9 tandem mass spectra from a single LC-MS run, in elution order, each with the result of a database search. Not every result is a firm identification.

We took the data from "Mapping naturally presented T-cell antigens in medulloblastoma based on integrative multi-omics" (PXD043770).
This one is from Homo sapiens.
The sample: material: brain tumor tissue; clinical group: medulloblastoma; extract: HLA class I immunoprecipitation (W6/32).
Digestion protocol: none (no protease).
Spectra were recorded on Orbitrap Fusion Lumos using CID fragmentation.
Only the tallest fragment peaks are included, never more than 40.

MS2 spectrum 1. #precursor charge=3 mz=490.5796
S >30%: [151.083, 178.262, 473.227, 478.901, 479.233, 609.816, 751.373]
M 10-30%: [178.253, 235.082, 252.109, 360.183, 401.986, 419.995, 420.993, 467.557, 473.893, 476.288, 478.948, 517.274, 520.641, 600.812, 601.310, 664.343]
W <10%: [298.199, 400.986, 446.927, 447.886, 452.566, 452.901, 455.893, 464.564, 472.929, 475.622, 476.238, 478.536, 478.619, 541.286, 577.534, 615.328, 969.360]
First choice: no reliable match

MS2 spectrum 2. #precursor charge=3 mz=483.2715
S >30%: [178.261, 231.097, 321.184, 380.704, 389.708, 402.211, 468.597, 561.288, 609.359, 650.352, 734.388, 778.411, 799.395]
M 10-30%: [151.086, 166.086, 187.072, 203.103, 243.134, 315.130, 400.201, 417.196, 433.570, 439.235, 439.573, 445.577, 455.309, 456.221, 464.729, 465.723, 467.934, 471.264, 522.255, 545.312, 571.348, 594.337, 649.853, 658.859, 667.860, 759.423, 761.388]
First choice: TEKLVTSKGDKEL
Certainty: confident
Annotated peaks: 203.103 -> a2; 231.097 -> b2; 243.134 -> y2-H2O; 439.235 -> y8(2+); 545.312 -> y10(2+); 561.288 -> y5; 571.348 -> b5; 594.337 -> b11(2+); 609.359 -> y11(2+); 649.853 -> b12-H2O(2+); 650.352 -> b12-NH3(2+); 658.859 -> b12(2+); 759.423 -> b7
Looks chimeric with: GEQKPTGTF, charge 2, m/z 482.74; its peaks: 166.086 -> y1; 187.072 -> b2; 315.130 -> b3; 522.255 -> y5; 778.411 -> y7; 799.395 -> b8

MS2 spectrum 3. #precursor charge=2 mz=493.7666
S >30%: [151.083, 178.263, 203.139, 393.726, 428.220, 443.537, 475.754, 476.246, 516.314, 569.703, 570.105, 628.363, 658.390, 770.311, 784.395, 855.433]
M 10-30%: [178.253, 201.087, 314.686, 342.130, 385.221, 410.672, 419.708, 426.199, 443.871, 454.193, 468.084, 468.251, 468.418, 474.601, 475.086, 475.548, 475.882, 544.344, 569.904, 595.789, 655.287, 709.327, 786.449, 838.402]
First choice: AEQNGKGVAL
Certainty: confident
Annotated peaks: 201.087 -> b2; 203.139 -> y2; 393.726 -> y8(2+); 419.708 -> b9-NH3(2+); 428.220 -> b9(2+); 544.344 -> y6; 658.390 -> y7; 784.395 -> b8; 786.449 -> y8; 838.402 -> b9-NH3; 855.433 -> b9

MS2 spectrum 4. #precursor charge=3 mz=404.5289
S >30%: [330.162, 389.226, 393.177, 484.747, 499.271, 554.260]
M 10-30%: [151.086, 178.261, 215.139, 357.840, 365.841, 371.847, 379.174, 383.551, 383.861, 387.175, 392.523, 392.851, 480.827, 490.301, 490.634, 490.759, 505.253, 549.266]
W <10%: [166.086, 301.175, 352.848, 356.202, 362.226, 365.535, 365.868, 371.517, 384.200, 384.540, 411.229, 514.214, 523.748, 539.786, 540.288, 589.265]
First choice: NEM(ox)IEKREF
Certainty: fairly confident
Annotated peaks: 166.086 -> y1; 411.229 -> y6(2+); 484.747 -> y7(2+); 523.748 -> b8(2+); 549.266 -> y8(2+)

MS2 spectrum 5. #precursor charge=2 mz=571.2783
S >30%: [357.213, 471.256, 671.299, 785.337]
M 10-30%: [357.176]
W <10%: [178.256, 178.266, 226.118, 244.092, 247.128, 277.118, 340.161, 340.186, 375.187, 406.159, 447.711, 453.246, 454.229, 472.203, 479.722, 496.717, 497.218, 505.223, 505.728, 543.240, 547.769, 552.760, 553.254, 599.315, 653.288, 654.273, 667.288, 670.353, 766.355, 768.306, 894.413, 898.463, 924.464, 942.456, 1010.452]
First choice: NEIDAQNPQI
Certainty: confident
Annotated peaks: 226.118 -> int. PQ; 244.092 -> b2; 340.161 -> int. QNP; 340.186 -> y3-NH3; 357.176 -> b3; 357.213 -> y3; 453.246 -> y4-H2O; 454.229 -> y4-NH3; 471.256 -> y4; 472.203 -> b4; 543.240 -> b5; 599.315 -> y5; 653.288 -> b6-H2O; 654.273 -> b6-NH3; 670.353 -> y6; 671.299 -> b6; 785.337 -> b7; 898.463 -> y8; 1010.452 -> b9

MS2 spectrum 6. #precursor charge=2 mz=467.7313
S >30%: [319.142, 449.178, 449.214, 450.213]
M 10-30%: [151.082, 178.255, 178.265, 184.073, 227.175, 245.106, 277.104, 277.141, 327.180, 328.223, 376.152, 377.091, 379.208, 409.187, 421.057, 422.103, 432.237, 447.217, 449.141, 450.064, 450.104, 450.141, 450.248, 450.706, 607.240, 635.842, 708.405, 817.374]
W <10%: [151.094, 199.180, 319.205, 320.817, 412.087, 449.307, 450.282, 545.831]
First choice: SEMTASPLV
Certainty: tentative
Annotated peaks: 328.223 -> y3; 449.178 -> b4; 607.240 -> b6; 817.374 -> b8

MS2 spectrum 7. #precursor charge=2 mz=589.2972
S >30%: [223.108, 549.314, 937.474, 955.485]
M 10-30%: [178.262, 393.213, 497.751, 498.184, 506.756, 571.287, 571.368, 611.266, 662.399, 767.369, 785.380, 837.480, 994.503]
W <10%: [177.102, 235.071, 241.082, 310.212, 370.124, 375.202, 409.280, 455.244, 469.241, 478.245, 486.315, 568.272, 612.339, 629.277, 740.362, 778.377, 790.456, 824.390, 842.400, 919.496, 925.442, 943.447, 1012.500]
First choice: EEEQLRGLGF
Certainty: confident
Annotated peaks: 223.108 -> y2; 241.082 -> b2-H2O; 370.124 -> b3-H2O; 375.202 -> y4-H2O; 393.213 -> y4; 469.241 -> b8-H2O(2+); 478.245 -> b8(2+); 497.751 -> b9-H2O(2+); 498.184 -> b4-H2O; 506.756 -> b9(2+); 549.314 -> y5; 611.266 -> b5-H2O; 629.277 -> b5; 662.399 -> y6; 767.369 -> b6-H2O; 785.380 -> b6; 790.456 -> y7; 824.390 -> b7-H2O; 842.400 -> b7; 919.496 -> y8; 937.474 -> b8-H2O; 955.485 -> b8; 994.503 -> b9-H2O; 1012.500 -> b9

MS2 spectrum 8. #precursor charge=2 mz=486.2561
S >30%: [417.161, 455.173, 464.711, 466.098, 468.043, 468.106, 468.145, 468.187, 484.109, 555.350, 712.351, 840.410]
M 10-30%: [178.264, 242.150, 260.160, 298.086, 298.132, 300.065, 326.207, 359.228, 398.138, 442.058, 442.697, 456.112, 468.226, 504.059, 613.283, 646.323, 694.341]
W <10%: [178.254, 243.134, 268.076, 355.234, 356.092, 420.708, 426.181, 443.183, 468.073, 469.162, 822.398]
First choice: AEDTPVVQL
Certainty: confident
Annotated peaks: 242.150 -> y2-H2O; 243.134 -> y2-NH3; 260.160 -> y2; 359.228 -> y3; 417.161 -> b4; 555.350 -> y5; 613.283 -> b6; 694.341 -> b7-H2O; 712.351 -> b7; 822.398 -> b8-H2O; 840.410 -> b8

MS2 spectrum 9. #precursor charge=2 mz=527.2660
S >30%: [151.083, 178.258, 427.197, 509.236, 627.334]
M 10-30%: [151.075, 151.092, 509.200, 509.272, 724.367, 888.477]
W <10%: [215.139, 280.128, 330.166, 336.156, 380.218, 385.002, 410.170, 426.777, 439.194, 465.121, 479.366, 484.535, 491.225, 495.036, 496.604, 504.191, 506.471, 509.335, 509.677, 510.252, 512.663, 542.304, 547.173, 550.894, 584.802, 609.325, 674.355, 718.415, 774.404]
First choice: LESPSIFNF
Certainty: fairly confident
Annotated peaks: 215.139 -> a2; 280.128 -> y2; 330.166 -> b3; 410.170 -> y3-NH3; 427.197 -> y3; 609.325 -> b6-H2O; 627.334 -> b6; 724.367 -> y6; 774.404 -> b7